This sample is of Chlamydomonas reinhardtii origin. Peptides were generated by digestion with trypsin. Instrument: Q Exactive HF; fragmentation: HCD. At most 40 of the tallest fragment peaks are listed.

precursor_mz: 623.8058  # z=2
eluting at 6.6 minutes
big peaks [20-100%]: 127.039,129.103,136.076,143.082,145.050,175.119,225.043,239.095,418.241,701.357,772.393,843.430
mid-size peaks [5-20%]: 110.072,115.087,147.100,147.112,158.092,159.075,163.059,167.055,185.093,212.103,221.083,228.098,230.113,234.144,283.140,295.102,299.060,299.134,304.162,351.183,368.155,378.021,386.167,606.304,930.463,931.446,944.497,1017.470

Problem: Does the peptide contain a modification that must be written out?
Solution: The answer is no.

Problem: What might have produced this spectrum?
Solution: AASSSAAPADSGVR
Confidence: 99%

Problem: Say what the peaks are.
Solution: a2 115.087, b2 143.082, y1-NH3 158.092, internal AS 159.075, y1 175.119, b3-H2O 212.103, b3 230.113, b4-H2O 299.134, y7^2 351.183, b5-H2O 386.167, y4 418.241, y7 701.357, y8 772.393, y9 843.430, y10 930.463

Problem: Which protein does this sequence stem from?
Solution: Protein kinase domain-containing protein (CHLRE_12g538300v5, A0A2K3D5B0), residues 325 to 338; number of other genes with the same peptide: 1.